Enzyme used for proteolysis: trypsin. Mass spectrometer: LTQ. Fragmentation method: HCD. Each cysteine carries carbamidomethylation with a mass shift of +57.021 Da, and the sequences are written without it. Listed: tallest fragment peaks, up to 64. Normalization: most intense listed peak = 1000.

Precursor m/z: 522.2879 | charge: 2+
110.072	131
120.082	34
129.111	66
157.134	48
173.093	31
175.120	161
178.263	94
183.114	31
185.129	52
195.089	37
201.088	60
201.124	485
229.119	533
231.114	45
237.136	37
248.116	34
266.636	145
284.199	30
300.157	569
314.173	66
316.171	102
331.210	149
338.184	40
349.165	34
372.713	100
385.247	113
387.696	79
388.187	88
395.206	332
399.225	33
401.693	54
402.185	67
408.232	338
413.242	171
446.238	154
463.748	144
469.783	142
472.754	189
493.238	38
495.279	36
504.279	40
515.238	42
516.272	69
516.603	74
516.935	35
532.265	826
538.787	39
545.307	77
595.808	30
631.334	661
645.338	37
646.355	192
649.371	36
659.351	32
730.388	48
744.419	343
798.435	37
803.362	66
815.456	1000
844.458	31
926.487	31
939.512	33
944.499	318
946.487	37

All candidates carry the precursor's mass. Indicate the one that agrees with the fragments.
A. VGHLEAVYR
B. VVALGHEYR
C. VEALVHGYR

C

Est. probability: 99%
What each peak is: y7 at 815.456; y4 at 532.265; y5 at 631.334; b3 at 300.157; b2 at 229.119; a2 at 201.124; y6 at 744.419; y7 2+ at 408.232; y3 at 395.206; y8 at 944.499; y8 2+ at 472.754; b4 at 413.242; y1 at 175.120; y4 2+ at 266.636; y8-H2O 2+ at 463.748; immonium H at 110.072; a4 at 385.247; y5 2+ at 316.171; y6 2+ at 372.713; EAL internal at 314.173; EA internal at 201.088; AL internal at 185.129; AL-CO internal at 157.134; y4-NH3 at 515.238; y2 at 338.184; HG internal at 195.089; y7-NH3 at 798.435; VH internal at 237.136; b6 at 649.371; y8-H2O at 926.487; EA-CO internal at 173.093; ALV internal at 284.199